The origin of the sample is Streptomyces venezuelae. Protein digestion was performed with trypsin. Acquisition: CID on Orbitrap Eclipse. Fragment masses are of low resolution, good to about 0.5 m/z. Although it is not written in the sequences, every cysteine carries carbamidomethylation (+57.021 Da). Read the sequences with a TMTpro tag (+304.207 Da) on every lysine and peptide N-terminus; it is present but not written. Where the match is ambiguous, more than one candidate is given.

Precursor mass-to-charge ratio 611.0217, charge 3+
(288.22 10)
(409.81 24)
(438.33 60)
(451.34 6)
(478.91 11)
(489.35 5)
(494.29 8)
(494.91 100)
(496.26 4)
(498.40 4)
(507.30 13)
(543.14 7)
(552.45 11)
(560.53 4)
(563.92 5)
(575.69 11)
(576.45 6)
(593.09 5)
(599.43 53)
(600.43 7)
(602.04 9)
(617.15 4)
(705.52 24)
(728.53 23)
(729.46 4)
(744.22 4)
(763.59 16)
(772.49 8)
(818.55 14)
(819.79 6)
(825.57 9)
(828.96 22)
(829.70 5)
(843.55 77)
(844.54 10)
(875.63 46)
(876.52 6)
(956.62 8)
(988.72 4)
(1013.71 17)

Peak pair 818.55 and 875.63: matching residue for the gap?
A difference of 57.08 is observed; it matches glycine (G), residue mass 57.02.

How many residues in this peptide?
Number of residues: 14.

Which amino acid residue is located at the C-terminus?
That is arginine (R).

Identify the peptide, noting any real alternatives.
1. ALSELGIDEPTLLR - 0.99

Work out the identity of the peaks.
y2: 288.22
b5^2: 409.81
b6^2: 438.33
y8^2: 478.91
b2: 489.35
b7^2: 494.91
y9-H2O^2: 498.40
y9^2: 507.30
b8^2: 552.45
y10^2: 563.92
y5: 599.43
y5 13C: 600.43
b9^2: 617.15
b4: 705.52
y6: 728.53
y6 13C: 729.46
b12-H2O^2: 763.59
b12^2: 772.49
b5: 818.55
y7-H2O: 825.57
b13^2: 828.96
y7: 843.55
y7 13C: 844.54
b6: 875.63
b6 13C: 876.52
y8: 956.62
b7: 988.72
y9: 1013.71

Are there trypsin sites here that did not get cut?
None were missed.

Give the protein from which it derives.
6,7-dimethyl-8-ribityllumazine synthase (ribH, A0A5P2AZX2), residues 41 to 54.

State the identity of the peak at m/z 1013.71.
m/z 1013.71 = y9; the last 9 residues (GIDEPTLLR), charge 1+.